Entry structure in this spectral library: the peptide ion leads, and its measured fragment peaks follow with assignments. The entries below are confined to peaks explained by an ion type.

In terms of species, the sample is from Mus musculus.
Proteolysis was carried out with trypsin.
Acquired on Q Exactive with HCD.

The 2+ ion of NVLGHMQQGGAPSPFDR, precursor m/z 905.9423
{175.1194, 56} y1
{186.1247, 71} a2
{214.1195, 57} b2
{493.2907, 24} a5
{517.2411, 17} y4-NH3
{521.2871, 26} b5
{652.3251, 21} b6
{714.3320, 84} y13++
{718.3534, 92} y6
{742.8403, 74} y14++
{799.3901, 54} y15++
{846.4174, 22} y8
{897.4255, 67} p-NH3++
{903.4374, 70} y9
{908.4423, 22} b8
{1031.4883, 32} y10
{1159.5579, 80} y11
{1290.5891, 100} y12
{1484.6968, 59} y14
{1597.7620, 26} y15
Match probability: 0.99

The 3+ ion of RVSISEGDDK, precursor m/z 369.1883
{84.0450, 25} imm. E-H2O
{84.0814, 43} imm. K-NH3
{86.0970, 100} imm. L/I
{88.0399, 4} imm. D
{102.0553, 24} imm. E
{112.0872, 9} imm. R-NH3
{120.0810, 17} b2-NH3++
{129.1023, 70} y1-H2O
{130.0864, 17} y1-NH3
{147.1127, 26} y1
{189.0870, 11} y3++
{199.0714, 5} int. SE-H2O
{217.0816, 8} int. SE
{228.1820, 3} a2
{244.1299, 5} y2-H2O
{256.1768, 13} b2
{262.1396, 38} y2
{315.2137, 11} a3
{325.1981, 12} b3-H2O
{343.2085, 51} b3
{377.1649, 4} y3
{428.2979, 31} a4
{434.1878, 27} y4
{456.2928, 29} b4
{525.3146, 13} b5-H2O
{543.3234, 6} b5
{545.2203, 9} y5-H2O
{563.2305, 12} y5
{650.2616, 14} y6
Match probability: 0.99